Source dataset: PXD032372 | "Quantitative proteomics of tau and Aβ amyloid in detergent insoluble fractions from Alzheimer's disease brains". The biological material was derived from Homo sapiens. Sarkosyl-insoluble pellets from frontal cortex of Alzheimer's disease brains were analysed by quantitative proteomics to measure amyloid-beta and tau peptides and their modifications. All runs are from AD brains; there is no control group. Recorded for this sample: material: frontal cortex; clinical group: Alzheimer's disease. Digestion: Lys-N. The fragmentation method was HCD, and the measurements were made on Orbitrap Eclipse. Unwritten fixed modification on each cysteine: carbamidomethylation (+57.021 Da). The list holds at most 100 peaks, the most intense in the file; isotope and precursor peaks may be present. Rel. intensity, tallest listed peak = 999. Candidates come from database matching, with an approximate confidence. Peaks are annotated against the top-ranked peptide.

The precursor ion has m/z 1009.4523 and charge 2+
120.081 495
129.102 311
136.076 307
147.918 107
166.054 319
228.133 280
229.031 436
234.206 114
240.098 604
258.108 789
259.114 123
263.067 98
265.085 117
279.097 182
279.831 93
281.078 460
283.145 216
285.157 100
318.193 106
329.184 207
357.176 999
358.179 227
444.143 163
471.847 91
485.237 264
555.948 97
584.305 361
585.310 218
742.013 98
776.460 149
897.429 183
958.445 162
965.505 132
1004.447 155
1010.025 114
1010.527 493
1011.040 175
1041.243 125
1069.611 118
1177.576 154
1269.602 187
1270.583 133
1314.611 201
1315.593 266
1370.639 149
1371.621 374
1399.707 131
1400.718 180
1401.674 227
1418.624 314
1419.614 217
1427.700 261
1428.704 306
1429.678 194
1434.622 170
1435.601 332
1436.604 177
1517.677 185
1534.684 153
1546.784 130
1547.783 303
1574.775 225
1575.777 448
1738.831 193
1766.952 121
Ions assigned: 120.081 = imm(F); 136.076 = imm(Y); 166.054 = y1; 228.133 = internal-VQ; 240.098 = b3-18; 258.108 = b3; 259.114 = b3 isotope; 263.067 = y2-18; 279.097 = internal-YD; 281.078 = y2; 285.157 = internal-GVQ; 329.184 = a4; 357.176 = b4; 358.179 = b4 isotope; 444.143 = y3; 485.237 = b5; 584.305 = b6; 585.310 = b6 isotope; 1314.611 = b12; 1399.707 = a13; 1400.718 = a13 isotope; 1427.700 = b13; 1428.704 = b13 isotope; 1434.622 = y11; 1574.775 = b14
What it could be: {"[+42.0106]-ASGVQVADEVCRIFYDM[+15.9949]": 0.99}
Modified residues: acetylation on the N-terminus and oxidation on M17 | Elemental formula: C86H132N22O30S2 | Error: -1.0 ppm | Matched intensity: 49% | Cleavages seen: 9 of 16 | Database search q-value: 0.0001 | Protein: Destrin (DSTN, P60981) | Position in protein: 2-18 | Taxon: Homo sapiens | Neutral mass: 2016.890 Da | Stretches of unproven order: A1-G3, A7-R12